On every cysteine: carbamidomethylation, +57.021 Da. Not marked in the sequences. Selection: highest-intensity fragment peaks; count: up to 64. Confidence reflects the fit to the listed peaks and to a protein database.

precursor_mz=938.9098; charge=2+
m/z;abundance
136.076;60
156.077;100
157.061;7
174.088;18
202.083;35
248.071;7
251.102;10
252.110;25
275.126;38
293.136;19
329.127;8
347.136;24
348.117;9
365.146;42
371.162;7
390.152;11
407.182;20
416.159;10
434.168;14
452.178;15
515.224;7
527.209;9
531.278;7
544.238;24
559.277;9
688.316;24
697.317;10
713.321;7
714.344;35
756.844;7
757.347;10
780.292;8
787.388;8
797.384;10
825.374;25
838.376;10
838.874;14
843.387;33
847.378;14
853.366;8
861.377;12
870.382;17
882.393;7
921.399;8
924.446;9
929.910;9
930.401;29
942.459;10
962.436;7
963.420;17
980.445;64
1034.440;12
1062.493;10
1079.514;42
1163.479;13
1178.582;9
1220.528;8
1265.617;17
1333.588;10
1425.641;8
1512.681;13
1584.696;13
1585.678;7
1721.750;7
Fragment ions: imm Y = 136.08; y_1 = 156.08; a_2 = 174.09; b_2 = 202.08; internal-SC = 248.07; internal-SY = 251.10; internal-HN = 252.11; y_2-H2O = 275.13; y_2 = 293.14; b_3-H2O = 347.14; b_3-NH3 = 348.12; b_3 = 365.15; y_3-NH3 = 390.15; y_3 = 407.18; b_4-H2O = 434.17; b_4 = 452.18; y_4-NH3 = 527.21; y_4 = 544.24; y_6-NH3 = 697.32; y_12^2+ = 713.32; y_6 = 714.34; y_13^2+ = 756.84; y_13^2+ 13C = 757.35; b_7-H2O = 780.29; y_7-H2O = 825.37; y_14^2+ = 838.38; y_14^2+ 13C = 838.87; y_7 = 843.39; b_15^2+ = 861.38; p-H2O^2+ = 929.91; p-NH3^2+ = 930.40; y_8-H2O = 962.44; y_8-NH3 = 963.42; y_8 = 980.45; b_9 = 1034.44; y_9-NH3 = 1062.49; y_9 = 1079.51; b_10 = 1163.48; y_10 = 1178.58; y_11 = 1265.62; b_12 = 1333.59; y_12 = 1425.64; y_13 = 1512.68; b_14 = 1584.70; b_15 = 1721.75
Possible identities:
#1 NSYSCSVVHEGLHNHH: 99%
PTMs: only the fixed ones | Calculated monoisotopic mass: 1875.8071 Da | Precursor error: -1.1 ppm | Matched intensity: 83% | Cleavages seen: 13 of 15 | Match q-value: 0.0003 | Neutral mass: 1875.805 Da | Stretches of unproven order: N1-S2, G11-L12

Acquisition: Protein cleavage by trypsin. How were the spectra acquired? On Q Exactive HF, using HCD.